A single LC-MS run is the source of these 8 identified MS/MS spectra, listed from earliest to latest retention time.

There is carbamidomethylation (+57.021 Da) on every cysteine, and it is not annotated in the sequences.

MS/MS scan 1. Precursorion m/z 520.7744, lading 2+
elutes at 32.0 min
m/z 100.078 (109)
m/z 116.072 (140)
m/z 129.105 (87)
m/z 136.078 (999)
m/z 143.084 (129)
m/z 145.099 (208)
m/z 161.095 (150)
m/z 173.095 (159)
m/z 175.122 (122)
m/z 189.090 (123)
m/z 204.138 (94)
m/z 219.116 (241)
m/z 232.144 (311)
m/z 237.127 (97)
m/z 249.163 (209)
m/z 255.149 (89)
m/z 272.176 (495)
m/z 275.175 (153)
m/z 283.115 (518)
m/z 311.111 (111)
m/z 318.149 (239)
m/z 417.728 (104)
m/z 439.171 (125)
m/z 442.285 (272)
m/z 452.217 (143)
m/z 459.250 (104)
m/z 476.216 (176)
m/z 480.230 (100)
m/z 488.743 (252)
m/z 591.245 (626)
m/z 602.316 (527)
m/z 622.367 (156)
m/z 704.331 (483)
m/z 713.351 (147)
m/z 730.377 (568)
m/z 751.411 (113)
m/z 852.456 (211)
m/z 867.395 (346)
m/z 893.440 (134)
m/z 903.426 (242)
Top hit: STTETFVAGK [probable, 90%]
Molecular formula: C45H73N11O17
Bond coverage: 5 of 9
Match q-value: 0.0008
Neutral mass: 1039.534 Da
Stretches of unproven order: S1-T2, T5-V7, G9-K10
Fragment ions: y8 = 852.456 | y6 = 622.367 | y3 = 275.175 | a2 = 161.095 | b2 = 189.090 | y7 = 751.411 | y8-H2O++ = 417.728 | y2 = 204.138 | y1-H2O = 129.105
Looks chimeric with: M[Oxidation]YQCGLPR, charge 2, m/z 520.74; its peaks: y1 = 175.122 | y2 = 272.176 | b2 = 311.111 | b3 = 439.171 | y4 = 442.285 | y5 = 602.316 | y6 = 730.377 | y7 = 893.440

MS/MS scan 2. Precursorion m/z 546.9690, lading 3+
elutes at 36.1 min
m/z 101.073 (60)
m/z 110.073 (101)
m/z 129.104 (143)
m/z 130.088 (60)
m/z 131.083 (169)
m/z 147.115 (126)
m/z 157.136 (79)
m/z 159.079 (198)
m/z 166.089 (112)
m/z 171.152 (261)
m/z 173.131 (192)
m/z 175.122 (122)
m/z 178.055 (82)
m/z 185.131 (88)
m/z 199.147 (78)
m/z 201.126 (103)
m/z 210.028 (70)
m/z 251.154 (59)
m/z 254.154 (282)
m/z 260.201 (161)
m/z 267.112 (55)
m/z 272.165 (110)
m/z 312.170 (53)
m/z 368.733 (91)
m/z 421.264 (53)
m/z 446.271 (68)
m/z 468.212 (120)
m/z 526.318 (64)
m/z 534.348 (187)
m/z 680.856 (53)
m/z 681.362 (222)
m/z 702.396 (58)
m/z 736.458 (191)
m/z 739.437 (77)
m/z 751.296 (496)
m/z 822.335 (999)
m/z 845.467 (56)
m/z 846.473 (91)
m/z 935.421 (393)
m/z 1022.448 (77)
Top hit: HIIGLM[Oxidation]QQQQGEIK [probable, 90%]
Molecular formula: C70H119N21O22S
Bond coverage: 6 of 13
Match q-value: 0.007
Neutral mass: 1637.885 Da
Stretches of unproven order: H1-I2, I3-G4, M6-Q10, G11-E12
Fragment ions: b5 = 534.348 | y2 = 260.201 | y1-H2O = 129.104 | y1 = 147.115 | immonium H = 110.073 | y4 = 446.271 | immonium Q = 101.073 | y1-NH3 = 130.088 | b2 = 251.154 | b4 = 421.264

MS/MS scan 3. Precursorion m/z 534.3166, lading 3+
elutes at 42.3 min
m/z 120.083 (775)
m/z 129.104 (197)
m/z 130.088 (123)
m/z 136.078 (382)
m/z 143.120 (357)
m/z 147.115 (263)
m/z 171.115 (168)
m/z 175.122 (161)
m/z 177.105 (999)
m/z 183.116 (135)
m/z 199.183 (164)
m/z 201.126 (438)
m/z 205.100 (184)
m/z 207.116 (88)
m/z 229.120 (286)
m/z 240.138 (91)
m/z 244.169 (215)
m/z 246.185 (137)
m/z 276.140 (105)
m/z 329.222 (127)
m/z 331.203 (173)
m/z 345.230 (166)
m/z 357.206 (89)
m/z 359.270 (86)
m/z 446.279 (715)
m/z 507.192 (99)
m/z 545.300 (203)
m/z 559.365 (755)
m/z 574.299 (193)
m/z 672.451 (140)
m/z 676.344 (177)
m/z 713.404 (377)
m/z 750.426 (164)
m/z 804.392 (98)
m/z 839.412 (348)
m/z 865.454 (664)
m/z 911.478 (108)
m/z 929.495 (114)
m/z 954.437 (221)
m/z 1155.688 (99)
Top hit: AVM[Oxidation]KPVEGTILTVAR [confident, 99%]
Molecular formula: C70H125N19O21S
Bond coverage: 7 of 14
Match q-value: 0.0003
Neutral mass: 1599.928 Da
Stretches of unproven order: A1-V2, M3-K4, P5-T9, V13-A14
Fragment ions: y5 = 559.365 | y4 = 446.279 | a2 = 143.120 | b2 = 171.115 | y3 = 345.230 | y1 = 175.122 | y6 = 672.451 | b9 = 929.495 | b9-H2O = 911.478 | y11 = 1155.688
Looks chimeric with: IDYMDVSPK, charge 2, m/z 534.27; its peaks: y1 = 147.115 | b2 = 229.120 | y2 = 244.169 | y3 = 331.203 | y5 = 545.300 | y6 = 676.344 | y7 = 839.412 | y8 = 954.437

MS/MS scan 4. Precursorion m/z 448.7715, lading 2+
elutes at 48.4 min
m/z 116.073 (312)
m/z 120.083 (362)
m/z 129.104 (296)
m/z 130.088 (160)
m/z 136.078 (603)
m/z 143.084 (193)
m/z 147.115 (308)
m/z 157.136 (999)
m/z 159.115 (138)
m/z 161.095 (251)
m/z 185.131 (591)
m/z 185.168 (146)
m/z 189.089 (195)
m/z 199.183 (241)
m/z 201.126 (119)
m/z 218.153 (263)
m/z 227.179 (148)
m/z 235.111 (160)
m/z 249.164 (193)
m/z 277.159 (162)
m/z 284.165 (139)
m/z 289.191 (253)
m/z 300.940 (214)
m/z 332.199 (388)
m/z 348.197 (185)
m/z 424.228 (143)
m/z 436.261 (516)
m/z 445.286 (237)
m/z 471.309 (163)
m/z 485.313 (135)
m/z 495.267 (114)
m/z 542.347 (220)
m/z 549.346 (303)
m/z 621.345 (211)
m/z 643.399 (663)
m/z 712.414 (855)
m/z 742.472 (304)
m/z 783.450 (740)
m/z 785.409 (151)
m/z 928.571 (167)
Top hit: IAYLFAAK [confident, 99%]
Molecular formula: C45H69N9O10
Bond coverage: 7 of 7
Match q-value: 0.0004
Neutral mass: 895.528 Da
Stretches of unproven order: none
Fragment ions: a2 = 157.136 | y6 = 712.414 | y7 = 783.450 | immonium Y = 136.078 | b2 = 185.131 | y4 = 436.261 | internal-LFA = 332.199 | immonium F = 120.083 | y1 = 147.115 | y5 = 549.346 | y1-H2O = 129.104 | y2 = 218.153 | y3 = 289.191 | internal-AA = 143.084 | internal-YL-CO = 249.164 | b3 = 348.197 | internal-YL = 277.159 | internal-AY = 235.111 | y1-NH3 = 130.088 | internal-YLF = 424.228 | y2-NH3 = 201.126 | internal-AYLF = 495.267

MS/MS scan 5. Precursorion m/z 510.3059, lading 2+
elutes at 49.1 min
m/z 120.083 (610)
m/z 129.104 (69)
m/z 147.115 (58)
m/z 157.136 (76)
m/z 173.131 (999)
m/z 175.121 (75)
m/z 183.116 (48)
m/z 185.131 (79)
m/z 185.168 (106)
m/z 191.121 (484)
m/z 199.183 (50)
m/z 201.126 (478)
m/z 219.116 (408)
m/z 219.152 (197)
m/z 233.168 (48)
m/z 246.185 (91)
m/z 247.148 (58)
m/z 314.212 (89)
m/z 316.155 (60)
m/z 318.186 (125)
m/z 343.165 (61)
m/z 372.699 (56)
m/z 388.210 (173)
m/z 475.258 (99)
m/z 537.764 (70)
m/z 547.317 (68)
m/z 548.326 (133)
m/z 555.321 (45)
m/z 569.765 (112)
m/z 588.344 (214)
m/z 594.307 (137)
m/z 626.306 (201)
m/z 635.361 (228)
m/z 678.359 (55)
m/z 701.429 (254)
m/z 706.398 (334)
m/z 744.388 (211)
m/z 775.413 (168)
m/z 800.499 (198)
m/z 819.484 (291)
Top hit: SLLASPYLR [confident, 99%]
Molecular formula: C47H78N12O13
Bond coverage: 5 of 8
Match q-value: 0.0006
Protein match: ATP-dependent helicase/deoxyribonuclease subunit B (addB, A0A2X0QQK9)
Species: Brochothrix thermosphacta
Neutral mass: 1018.597 Da
Stretches of unproven order: S1-L2, P6-L8
Fragment ions: a2 = 173.131 | b2 = 201.126 | y6 = 706.398 | y7 = 819.484 | y5 = 635.361 | y4 = 548.326 | y5++ = 318.186 | b3 = 314.212 | y1 = 175.121 | b2-H2O = 183.116

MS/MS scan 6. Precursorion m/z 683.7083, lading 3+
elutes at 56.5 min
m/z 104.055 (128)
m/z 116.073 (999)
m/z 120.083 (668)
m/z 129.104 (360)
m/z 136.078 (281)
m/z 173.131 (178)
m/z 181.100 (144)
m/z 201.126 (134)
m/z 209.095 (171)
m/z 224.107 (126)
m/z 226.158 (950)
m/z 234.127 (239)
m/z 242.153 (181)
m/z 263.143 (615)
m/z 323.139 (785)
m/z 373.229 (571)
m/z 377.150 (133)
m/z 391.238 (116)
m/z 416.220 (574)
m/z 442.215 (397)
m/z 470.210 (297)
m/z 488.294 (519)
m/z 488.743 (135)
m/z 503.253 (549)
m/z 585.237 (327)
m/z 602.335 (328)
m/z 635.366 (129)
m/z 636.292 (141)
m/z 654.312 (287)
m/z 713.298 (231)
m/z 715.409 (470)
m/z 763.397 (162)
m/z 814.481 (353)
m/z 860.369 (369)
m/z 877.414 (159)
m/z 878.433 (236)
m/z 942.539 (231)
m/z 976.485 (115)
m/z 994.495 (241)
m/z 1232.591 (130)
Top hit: GHVGATMPGSVLQVLVSPGDK [probable, 90%]
Molecular formula: C89H149N25O28S
Bond coverage: 7 of 20
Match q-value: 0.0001
Neutral mass: 2048.103 Da
Stretches of unproven order: G1-M7, P8-V11, L15-V16, P18-K21
Fragment ions: y4 = 416.220 | y5 = 503.253 | y7 = 715.409 | y1-H2O = 129.104 | y8 = 814.481 | b7 = 654.312 | b11 = 994.495 | y9 = 942.539 | b10-H2O = 877.414 | b11-H2O++ = 488.743 | immonium M = 104.055 | b11-H2O = 976.485

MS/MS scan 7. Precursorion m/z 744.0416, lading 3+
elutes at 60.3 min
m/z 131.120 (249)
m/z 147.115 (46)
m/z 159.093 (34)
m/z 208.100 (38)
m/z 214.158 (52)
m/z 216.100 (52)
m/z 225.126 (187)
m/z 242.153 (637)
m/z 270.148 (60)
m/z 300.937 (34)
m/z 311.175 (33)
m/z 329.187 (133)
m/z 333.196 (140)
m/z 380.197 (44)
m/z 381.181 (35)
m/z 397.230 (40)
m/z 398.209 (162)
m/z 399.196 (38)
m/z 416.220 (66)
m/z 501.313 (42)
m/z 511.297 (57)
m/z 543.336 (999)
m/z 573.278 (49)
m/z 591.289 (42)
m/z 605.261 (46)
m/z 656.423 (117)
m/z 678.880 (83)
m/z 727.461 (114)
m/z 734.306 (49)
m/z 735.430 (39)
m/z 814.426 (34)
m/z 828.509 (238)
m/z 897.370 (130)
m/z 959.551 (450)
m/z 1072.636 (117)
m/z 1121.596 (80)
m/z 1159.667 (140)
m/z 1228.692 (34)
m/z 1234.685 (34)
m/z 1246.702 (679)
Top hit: SLIEHILEGELVYEDEEGR [probable, 90%]
Molecular formula: C97H152N24O36
Bond coverage: 5 of 18
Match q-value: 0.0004
Neutral mass: 2229.103 Da
Stretches of unproven order: S1-E10, D15-R19
Fragment ions: y7 = 897.370 | b10 = 1121.596 | y6 = 734.306 | y5 = 605.261 | b11 = 1234.685
Looks chimeric with: IQSSIMTAIPLWK, charge 2, m/z 744.43; its peaks: y1 = 147.115 | b2 = 242.153 | b3 = 329.187 | y2 = 333.196 | b4 = 416.220 | y4 = 543.336 | y5 = 656.423 | y6 = 727.461 | y7 = 828.509 | y8 = 959.551 | y9 = 1072.636 | y10 = 1159.667 | y11 = 1246.702

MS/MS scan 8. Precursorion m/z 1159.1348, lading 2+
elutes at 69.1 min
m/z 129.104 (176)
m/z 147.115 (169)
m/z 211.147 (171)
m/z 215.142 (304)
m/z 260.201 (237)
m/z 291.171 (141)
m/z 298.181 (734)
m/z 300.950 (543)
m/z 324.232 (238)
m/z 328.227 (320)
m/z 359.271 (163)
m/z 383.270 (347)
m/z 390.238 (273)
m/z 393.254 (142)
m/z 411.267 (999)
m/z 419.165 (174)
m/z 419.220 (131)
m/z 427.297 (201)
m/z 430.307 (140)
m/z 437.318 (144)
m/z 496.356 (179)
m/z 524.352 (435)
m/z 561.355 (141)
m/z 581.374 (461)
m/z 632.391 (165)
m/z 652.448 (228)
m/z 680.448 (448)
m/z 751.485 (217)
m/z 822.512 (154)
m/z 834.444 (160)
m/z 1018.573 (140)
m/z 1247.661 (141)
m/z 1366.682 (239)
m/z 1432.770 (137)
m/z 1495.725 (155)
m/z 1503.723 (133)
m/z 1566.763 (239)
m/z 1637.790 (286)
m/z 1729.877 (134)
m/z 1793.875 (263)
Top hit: SPLLIGVAAESNM[Oxidation]LASDAMAVIK [probable, 90%]
Molecular formula: C100H173N25O33S2
Bond coverage: 16 of 22
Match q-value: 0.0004
Protein match: Glutamine--fructose-6-phosphate aminotransferase [isomerizing] (glmS, A0A2X0QFP9)
Species: Brochothrix thermosphacta
Neutral mass: 2316.255 Da
Stretches of unproven order: S1-L3, S11-M13, L14-A15, S16-D17
Fragment ions: b4 = 411.267 | b3 = 298.181 | b6 = 581.374 | b7 = 680.448 | b5 = 524.352 | a4 = 383.270 | y16 = 1637.790 | y18 = 1793.875 | y15 = 1566.763 | y13 = 1366.682 | internal-PLL = 324.232 | y2 = 260.201 | a7 = 652.448 | b8 = 751.485 | a5 = 496.356 | y1-H2O = 129.104 | internal-PL = 211.147 | y1 = 147.115 | y6 = 632.391 | y3 = 359.271 | y8 = 834.444 | y14 = 1495.725 | b9 = 822.512 | internal-PLLI = 437.318 | b4-H2O = 393.254 | y5 = 561.355 | y10 = 1018.573 | y4 = 430.307

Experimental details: Recorded for this sample: material: bacterial cells; medium: meat simulation medium; time: exponential growth phase. Digestion enzyme: trypsin. For these measurements the instrument was Q Exactive HF-X and fragmentation was done by HCD.